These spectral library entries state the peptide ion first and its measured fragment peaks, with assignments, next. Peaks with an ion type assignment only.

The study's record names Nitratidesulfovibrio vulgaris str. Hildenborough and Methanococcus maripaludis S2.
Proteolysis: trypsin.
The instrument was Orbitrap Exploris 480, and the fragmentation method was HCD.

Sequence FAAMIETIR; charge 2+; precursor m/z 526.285
104.053; 29 immonium M
120.081; 835 immonium F
175.091; 58 internal-AM-CO
175.119; 66 y1+
191.119; 455 a2+
203.086; 51 internal-AM
219.114; 519 b2+
274.123; 21 internal-AAM
288.204; 23 y2+
290.151; 290 b3+
372.229; 17 y3-NH3+
389.253; 97 y3+
393.196; 21 a4+
421.191; 28 b4+
500.285; 21 y4-H2O+
501.266; 21 y4-NH3+
518.296; 341 y4+
631.380; 538 y5+
762.422; 480 y6+
833.459; 1000 y7+
904.497; 348 y8+
Confidence: 0.99

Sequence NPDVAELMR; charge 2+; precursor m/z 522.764
175.120; 201 y1+
184.109; 88 a2+
195.077; 105 b2-NH3+
212.104; 191 b2+
213.088; 185 internal-PD
306.161; 127 y2+
310.105; 114 b3-NH3+
419.245; 241 y3+
465.742; 391 y8++
548.289; 466 y4+
619.325; 1000 y5+
718.395; 557 y6+
833.423; 538 y7+
Confidence: 0.99

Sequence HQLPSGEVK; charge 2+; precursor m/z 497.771
110.072; 729 immonium H
129.103; 1000 y1-H2O+
130.086; 181 y1-NH3+
147.113; 369 y1+
246.181; 230 y2+
266.127; 330 b2+
361.198; 160 b3-H2O+
379.208; 214 b3+
616.333; 543 y6+
729.422; 419 y7+
749.357; 294 b7+
840.444; 144 y8-NH3+
857.480; 166 y8+
Confidence: 0.99

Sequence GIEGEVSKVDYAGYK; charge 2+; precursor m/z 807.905
102.055; 127 immonium E
129.103; 220 y1-H2O+
130.086; 101 y1-NH3+
136.076; 277 immonium Y
143.118; 869 a2+
147.113; 318 y1+
171.113; 488 b2+
187.072; 89 internal-EG
298.103; 121 internal-EGE-H2O
300.155; 143 b3+
310.177; 171 y2+
316.115; 207 internal-EGE
357.176; 91 b4+
367.199; 351 y3+
438.236; 221 y4+
458.227; 176 a5+
486.222; 223 b5+
557.295; 117 a6+
565.299; 126 y10++
585.286; 149 b6+
601.299; 401 y5+
629.821; 79 y11++
658.332; 558 y12++
713.847; 199 y13-H2O++
716.326; 306 y6+
722.853; 868 y13++
798.898; 140 precursor-H2O++
799.402; 173 precursor-NH3++
815.397; 449 y7+
899.489; 120 b9+
943.493; 280 y8+
1014.514; 202 b10+
1030.522; 1000 y9+
1129.589; 600 y10+
1258.635; 80 y11+
1259.637; 96 y11+ isotope
1305.631; 129 b13+
1315.655; 432 y12+
1444.683; 226 y13+
Confidence: 0.99

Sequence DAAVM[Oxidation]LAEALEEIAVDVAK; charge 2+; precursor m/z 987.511
129.103; 443 y1-H2O+
187.073; 330 b2+
218.152; 308 y2+
258.109; 1000 b3+
357.179; 353 b4+
432.246; 394 y4+
602.354; 544 y6+
617.300; 301 b6+
688.334; 355 b7+
844.472; 264 y8+
888.428; 358 b9+
973.519; 557 y9+
1086.607; 637 y10+
1157.636; 608 y11+
1286.702; 820 y12+
1357.723; 875 y13+
1470.820; 387 y14+
1617.859; 260 y15+
Confidence: 0.99